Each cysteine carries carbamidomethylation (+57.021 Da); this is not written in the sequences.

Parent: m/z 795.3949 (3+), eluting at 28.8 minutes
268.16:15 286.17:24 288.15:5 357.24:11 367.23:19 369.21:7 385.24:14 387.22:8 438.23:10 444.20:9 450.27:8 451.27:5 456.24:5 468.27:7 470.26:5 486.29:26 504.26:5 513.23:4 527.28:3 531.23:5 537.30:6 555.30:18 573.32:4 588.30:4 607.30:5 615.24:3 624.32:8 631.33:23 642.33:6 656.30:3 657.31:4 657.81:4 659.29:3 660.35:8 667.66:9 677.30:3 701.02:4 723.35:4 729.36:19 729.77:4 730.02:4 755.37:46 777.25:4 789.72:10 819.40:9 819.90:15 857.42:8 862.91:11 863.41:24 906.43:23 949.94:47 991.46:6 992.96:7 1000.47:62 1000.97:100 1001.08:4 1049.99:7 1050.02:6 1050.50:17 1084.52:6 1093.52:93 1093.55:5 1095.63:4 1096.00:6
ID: VVSVTSSSQPVTCNVAHPATNTK
Reliability: 90%
PTMs: only the fixed ones | Molecular formula: C99H166N30O36S | Calculated mass: 2383.1802 Da | Bonds covered: 10 of 22
Ion assignments: b3-H2O = 268.16; b3 = 286.17; internal SVT = 288.15; a4 = 357.24; b4-H2O = 367.23; b4 = 385.24; internal VSVT = 387.22; b5-H2O = 468.27; b5 = 486.29; b6-H2O = 555.30; b6 = 573.32; y6 = 631.33; y12++ = 657.31; y12++ isotope = 657.81; b7 = 660.35; y14++ = 755.37; prec-NH3+++ = 789.72; y15++ = 819.40; y15++ isotope = 819.90; b9-H2O = 857.42; y16++ = 862.91; y16++ isotope = 863.41; y17++ = 906.43; y18++ = 949.94; y19-H2O++ = 991.46; y19++ = 1000.47; y19++ isotope = 1000.97; y20++ = 1049.99; y20++ isotope = 1050.50; y21-H2O++ = 1084.52; y21++ = 1093.52

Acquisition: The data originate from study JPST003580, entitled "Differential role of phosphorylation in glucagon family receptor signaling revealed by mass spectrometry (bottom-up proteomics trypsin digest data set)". Sample from Homo sapiens. Recorded for this sample: strain: FreeStyle 293-F; material: cells; treatment: GIP (1-42); dose: 1 µM; time: 10 min. Protease used: trypsin.